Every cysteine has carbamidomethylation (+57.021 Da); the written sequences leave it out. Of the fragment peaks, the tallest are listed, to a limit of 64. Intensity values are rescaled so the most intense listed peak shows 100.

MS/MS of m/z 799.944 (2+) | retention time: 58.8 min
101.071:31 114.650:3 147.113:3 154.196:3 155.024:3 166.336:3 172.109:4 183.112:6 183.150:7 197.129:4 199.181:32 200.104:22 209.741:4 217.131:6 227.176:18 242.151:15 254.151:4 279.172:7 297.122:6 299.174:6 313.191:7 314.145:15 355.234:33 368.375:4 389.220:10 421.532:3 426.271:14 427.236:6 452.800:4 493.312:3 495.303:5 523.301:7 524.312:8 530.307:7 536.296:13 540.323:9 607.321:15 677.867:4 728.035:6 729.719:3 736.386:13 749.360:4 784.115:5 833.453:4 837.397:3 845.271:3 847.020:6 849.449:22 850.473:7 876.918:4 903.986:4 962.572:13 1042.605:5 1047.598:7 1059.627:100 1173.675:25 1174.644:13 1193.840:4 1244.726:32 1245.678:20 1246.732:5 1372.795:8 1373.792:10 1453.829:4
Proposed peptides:
- LLQANPILEAFGNAK 75%
- IIQANPLLEAFGNAK 25%
Marked peaks under the best match: 147.11 y1; 389.22 y4; 607.32 y6; 849.45 y8; 227.18 b2; 355.23 b3; 426.27 b4; 677.87 y13-H2O++; 199.18 a2; 313.19 int. LQA; 314.15 int. QAN; 524.31 int. PILEA; 101.07 Q immonium

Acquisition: Organism: Homo sapiens. Spectra were acquired by HCD fragmentation.